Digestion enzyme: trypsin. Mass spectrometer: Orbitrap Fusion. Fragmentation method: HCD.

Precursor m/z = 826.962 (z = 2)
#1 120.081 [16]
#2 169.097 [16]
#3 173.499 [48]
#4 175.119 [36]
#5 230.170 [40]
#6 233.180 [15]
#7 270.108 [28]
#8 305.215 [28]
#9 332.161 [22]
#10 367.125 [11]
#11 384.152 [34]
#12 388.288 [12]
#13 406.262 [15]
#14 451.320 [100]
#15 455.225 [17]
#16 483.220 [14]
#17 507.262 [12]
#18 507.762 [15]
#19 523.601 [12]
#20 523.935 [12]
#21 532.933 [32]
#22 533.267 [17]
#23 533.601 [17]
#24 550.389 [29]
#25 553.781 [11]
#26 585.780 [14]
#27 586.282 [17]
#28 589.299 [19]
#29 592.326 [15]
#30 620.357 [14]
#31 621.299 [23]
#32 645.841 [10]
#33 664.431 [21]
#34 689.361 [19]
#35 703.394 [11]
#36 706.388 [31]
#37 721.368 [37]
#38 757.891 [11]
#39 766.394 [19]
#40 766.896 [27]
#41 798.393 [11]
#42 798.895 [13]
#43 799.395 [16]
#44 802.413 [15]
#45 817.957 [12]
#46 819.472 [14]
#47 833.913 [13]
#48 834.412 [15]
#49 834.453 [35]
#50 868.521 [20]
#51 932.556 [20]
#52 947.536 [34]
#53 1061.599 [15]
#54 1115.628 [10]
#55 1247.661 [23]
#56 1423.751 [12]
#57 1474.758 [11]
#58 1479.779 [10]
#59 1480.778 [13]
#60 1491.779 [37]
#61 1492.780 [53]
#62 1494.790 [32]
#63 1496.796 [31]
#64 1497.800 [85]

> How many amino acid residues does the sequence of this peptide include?
Peptide length = 12 residues.

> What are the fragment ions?
y1: 175.12
y6: 706.39
y7: 819.47
y8: 932.56
y9: 1061.60
y11: 1247.66
b1: 406.26
b3: 592.33
b4: 721.37
b5: 834.45
b6: 947.54
b8: 1115.63
y6-NH3: 689.36
precursor-H2O(2+): 817.96
int PAY: 332.16
tag ion: 305.22

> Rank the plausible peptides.
  [+304.2071]-TGEEILPAYLSR, 99%